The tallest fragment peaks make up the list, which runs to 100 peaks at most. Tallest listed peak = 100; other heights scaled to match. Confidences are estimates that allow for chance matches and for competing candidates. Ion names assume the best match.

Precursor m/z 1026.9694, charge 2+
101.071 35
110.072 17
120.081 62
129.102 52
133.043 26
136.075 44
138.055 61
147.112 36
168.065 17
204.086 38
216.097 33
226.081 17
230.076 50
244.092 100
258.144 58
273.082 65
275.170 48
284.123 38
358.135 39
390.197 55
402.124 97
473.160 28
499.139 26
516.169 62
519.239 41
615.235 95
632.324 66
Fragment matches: Imm-Q at 101.071; y1-H2O at 129.102; Imm-Y at 136.075; y1 at 147.112; internal NE-CO at 216.097; internal NE-H2O at 226.081; internal NE at 244.092; y2-NH3 at 258.144; b2 at 273.082; y2 at 275.170; internal NEN at 358.135; y3 at 390.197; b3 at 402.124; b4-NH3 at 499.139; b4 at 516.169; y4 at 519.239; b5 at 615.235; y5 at 632.324
Peptide: (+43.01)-DNENVINEYSSILEDQK
Conf.: 85%
Next best: anything else [15%]
Elemental formula: C85H133N23O36
Precursor mass error: -2.0 ppm
Share of listed intensity explained: 74%
Species: Rattus norvegicus
Residues whose order the peaks leave open: D1-N2, I6-I12

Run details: The biological source of the sample is Rattus norvegicus. Scent marks, urine or clitoral gland extracts diluted in 25 mM ammonium bicarbonate, in-solution trypsin digestion; nanoLC C18 (50 cm) 3-40% acetonitrile gradient, Q Exactive or Q Exactive HF, DDA top-10 HCD, label-free quantification. Conditions of this sample: method: nanoLC-MS/MS, data-dependent acquisition, label-free. Proteolysis was carried out with trypsin.